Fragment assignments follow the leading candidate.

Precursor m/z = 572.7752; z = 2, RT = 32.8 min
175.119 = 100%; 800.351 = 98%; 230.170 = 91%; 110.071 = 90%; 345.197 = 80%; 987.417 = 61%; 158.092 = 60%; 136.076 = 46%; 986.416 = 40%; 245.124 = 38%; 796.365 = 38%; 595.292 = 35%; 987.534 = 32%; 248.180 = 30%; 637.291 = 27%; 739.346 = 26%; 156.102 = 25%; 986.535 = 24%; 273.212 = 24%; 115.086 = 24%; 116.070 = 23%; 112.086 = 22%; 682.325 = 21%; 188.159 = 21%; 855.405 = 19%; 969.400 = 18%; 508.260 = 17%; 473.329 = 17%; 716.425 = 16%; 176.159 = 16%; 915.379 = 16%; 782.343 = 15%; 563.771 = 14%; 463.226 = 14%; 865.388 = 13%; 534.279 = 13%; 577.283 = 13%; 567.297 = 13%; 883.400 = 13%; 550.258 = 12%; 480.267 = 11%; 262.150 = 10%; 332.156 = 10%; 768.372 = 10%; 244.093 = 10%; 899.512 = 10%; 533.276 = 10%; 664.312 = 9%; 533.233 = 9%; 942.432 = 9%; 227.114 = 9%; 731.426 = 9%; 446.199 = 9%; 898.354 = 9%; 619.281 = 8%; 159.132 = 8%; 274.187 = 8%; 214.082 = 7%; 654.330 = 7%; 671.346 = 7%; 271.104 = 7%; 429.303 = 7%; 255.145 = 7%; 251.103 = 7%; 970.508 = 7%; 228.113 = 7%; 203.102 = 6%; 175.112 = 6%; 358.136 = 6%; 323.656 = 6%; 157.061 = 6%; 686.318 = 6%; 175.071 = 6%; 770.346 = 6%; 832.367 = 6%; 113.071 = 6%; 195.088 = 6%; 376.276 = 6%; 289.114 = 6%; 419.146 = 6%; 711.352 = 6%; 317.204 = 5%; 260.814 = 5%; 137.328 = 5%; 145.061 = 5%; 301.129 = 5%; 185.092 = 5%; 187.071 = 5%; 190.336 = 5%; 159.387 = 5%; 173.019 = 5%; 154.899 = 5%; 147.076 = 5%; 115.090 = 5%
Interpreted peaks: 175.12 y1+ +R, 262.15 y2+ +S, 463.23 y5+ +GGS, 550.26 y6+ +S, 637.29 y7+ +S, 800.35 y8+ +Y, 345.20 b1+ +[TMT6plex]-D, 508.26 b2+ +Y, 595.29 b3+ +S, 682.33 b4+ +S, 739.35 b5+ +G, 796.37 b6+ +G, 883.40 b7+ +S, 158.09 y1-NH3+, 245.12 y2-NH3+, 332.16 y3-NH3+, 446.20 y5-NH3+, 533.23 y6-NH3+, 619.28 y7-H2O+, 782.34 y8-H2O+, 577.28 b3-H2O+, 664.31 b4-H2O+, 865.39 b7-H2O+, 317.20 a1+, 480.27 a2+, 567.30 a3+, 654.33 a4+, 711.35 a5+, 768.37 a6+, 855.41 a7+, 563.77 prec-H2O++, 145.06 internal SG, 147.08 internal SS-CO, 157.06 internal SS-H2O, 175.07 internal SS, 251.10 internal YS, 289.11 internal SSGG, 112.09 R-NH3 immonium, 136.08 Y immonium, 230.17 whole tag
Leading candidate: [TMT6plex]-DYSSGGSSR - 99%
Formula: C43[13C]4H74N13[15N]O19; Calculated monoisotopic mass: 1143.5359 Da; Precursor error: -0.1 ppm; Explained intensity: 56%; Bond coverage: 8 of 8; Protein match: 182 kDa tankyrase-1-binding protein (TNKS1BP1, Q9C0C2); Location: 960-968

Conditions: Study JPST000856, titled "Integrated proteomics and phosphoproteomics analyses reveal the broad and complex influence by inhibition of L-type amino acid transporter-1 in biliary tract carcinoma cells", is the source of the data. This sample is of Homo sapiens origin. Experimental condition: strain: KKU-213; material: biliary tract cancer cells; extract: whole proteome. Protein cleavage by trypsin. These spectra were measured on Q Exactive.